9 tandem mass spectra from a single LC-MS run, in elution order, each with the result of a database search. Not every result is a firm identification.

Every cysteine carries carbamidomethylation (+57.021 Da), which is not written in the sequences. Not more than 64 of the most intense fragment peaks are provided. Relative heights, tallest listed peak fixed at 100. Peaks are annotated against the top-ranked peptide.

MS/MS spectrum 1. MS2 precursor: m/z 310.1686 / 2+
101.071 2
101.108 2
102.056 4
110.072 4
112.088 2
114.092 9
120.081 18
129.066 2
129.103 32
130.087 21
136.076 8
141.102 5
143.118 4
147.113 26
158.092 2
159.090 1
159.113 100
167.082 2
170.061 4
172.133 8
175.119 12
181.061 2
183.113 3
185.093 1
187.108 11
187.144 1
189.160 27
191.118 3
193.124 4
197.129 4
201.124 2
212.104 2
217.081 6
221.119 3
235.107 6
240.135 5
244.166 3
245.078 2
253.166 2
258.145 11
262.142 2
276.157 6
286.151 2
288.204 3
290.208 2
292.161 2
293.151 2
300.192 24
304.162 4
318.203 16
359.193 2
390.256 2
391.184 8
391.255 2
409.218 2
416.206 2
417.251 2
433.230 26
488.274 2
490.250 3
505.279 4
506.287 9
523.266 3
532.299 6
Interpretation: unidentified

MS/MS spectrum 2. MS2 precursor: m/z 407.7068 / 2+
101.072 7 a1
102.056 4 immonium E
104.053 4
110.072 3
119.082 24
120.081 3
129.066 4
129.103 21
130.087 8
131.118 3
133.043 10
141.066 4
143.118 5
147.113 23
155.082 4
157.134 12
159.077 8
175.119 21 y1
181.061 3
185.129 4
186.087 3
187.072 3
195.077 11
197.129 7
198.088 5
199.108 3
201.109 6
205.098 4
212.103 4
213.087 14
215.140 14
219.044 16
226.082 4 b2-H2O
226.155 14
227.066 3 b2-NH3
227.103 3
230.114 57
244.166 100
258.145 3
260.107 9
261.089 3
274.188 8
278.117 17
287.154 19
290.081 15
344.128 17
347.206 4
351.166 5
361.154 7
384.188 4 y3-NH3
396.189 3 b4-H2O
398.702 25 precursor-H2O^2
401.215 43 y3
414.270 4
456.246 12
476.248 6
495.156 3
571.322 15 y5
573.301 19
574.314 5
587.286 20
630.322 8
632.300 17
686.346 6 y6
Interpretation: QDGIPER (prob. 0.40); QDGLPER (prob. 0.40)
Mass alone cannot separate the I and L versions.

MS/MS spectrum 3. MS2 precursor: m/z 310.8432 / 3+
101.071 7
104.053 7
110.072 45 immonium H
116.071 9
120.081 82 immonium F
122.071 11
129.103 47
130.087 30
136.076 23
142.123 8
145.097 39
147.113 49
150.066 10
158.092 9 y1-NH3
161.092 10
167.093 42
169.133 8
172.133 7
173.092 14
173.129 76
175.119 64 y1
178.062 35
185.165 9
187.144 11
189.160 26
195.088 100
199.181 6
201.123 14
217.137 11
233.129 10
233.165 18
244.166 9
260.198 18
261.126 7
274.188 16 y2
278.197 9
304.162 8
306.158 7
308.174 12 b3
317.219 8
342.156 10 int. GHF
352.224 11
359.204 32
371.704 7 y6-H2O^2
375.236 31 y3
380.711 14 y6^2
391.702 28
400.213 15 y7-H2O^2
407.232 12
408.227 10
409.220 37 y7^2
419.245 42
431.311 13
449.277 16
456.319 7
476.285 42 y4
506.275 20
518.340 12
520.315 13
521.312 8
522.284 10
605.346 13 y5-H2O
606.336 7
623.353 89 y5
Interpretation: LGHFTTVR (prob. 0.99)
Modified residues: none | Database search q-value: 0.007

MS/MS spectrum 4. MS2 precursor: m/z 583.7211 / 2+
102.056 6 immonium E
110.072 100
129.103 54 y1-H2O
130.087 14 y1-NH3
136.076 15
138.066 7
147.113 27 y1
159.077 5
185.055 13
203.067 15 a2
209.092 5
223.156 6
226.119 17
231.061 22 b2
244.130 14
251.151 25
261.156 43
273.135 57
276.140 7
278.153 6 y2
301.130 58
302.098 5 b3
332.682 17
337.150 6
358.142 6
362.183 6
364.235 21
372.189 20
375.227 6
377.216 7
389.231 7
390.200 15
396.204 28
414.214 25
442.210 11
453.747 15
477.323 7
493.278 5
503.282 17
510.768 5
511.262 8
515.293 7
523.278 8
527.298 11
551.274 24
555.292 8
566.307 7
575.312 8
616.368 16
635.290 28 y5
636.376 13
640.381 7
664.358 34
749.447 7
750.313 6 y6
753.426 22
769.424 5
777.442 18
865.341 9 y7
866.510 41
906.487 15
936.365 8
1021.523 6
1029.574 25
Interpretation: DDADDPMEMK (prob. 0.90)
Modified residues: none | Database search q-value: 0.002

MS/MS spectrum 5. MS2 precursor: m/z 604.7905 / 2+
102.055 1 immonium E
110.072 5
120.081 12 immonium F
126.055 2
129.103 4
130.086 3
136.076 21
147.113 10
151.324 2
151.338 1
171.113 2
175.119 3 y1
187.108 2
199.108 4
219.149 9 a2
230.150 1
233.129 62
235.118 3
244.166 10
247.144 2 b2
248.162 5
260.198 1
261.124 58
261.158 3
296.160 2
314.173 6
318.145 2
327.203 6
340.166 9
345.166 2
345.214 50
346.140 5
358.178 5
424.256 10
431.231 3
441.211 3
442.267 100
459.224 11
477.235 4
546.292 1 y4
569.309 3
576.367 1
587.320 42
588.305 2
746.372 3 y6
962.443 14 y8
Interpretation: FVSEAELEER (prob. 0.25)

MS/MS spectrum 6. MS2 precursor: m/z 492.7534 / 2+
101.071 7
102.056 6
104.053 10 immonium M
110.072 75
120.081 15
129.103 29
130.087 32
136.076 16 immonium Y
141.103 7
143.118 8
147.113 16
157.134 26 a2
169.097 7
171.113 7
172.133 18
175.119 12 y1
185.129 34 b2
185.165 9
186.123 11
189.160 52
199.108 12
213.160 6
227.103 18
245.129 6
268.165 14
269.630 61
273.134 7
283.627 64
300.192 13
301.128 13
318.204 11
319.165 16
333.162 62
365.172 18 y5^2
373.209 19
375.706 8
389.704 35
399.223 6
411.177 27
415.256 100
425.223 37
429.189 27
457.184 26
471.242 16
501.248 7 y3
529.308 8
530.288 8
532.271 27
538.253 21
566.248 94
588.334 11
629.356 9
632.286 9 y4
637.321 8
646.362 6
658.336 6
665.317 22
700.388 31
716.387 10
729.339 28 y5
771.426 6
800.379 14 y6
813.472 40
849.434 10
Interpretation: ALAPMYYR (prob. 0.80)

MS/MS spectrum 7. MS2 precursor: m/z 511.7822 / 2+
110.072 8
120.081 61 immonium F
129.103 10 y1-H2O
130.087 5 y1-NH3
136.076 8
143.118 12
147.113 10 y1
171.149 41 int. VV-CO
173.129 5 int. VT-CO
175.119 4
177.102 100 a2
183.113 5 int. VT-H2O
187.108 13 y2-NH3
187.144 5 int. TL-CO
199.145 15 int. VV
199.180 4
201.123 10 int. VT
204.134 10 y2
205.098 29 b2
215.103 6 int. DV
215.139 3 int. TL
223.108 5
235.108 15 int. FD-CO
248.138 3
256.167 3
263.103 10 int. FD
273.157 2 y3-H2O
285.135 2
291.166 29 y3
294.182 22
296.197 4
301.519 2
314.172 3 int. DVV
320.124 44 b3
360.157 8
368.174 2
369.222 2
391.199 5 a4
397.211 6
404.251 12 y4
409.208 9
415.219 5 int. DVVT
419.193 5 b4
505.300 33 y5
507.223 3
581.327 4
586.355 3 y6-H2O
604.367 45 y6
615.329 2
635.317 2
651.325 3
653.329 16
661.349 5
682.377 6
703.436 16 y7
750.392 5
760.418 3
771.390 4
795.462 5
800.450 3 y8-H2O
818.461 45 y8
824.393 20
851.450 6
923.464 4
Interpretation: GFDVVTLSGK (prob. 0.90)
Modified residues: none | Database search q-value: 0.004

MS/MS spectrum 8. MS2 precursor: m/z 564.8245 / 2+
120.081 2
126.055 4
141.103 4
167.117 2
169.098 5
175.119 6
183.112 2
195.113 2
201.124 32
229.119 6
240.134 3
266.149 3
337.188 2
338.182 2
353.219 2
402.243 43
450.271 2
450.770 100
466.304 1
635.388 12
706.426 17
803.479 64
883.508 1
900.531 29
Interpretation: unassigned

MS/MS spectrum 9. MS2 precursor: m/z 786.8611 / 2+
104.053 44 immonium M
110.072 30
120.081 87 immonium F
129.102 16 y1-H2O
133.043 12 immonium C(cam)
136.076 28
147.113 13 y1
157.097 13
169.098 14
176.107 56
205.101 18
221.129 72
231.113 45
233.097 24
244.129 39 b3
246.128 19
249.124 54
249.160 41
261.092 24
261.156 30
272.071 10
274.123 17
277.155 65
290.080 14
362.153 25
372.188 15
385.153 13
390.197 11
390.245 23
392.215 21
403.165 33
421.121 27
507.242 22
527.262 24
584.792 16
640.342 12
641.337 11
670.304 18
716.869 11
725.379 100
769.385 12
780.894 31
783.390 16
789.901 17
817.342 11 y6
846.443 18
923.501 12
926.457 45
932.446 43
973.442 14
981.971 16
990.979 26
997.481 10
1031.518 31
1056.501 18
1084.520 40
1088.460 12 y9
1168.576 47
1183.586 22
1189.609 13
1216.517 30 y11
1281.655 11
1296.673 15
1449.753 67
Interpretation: SGVLGADGVCMTFMK (prob. 0.85)
Modified residues: only the fixed ones | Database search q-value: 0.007
Another precursor seems to contribute: FTMECLEPAIHVYELHENK (3+, m/z 787.37): b2 = 249.12; y2 = 261.16; y3 = 390.20; y4 = 527.26; y5 = 640.34; y6 = 769.39; y7 = 932.45; y8 = 1031.52; y9 = 1168.58; y10 = 1281.66; y12 = 1449.75

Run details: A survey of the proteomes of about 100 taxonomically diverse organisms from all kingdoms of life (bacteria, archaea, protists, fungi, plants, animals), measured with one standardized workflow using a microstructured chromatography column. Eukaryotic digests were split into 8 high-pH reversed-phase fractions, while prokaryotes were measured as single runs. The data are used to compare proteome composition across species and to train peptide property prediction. Conditions of this sample: organism: Gallus gallus; fraction: high-pH fraction 7. Protease used: trypsin. Spectra from Q Exactive, fragmentation method HCD.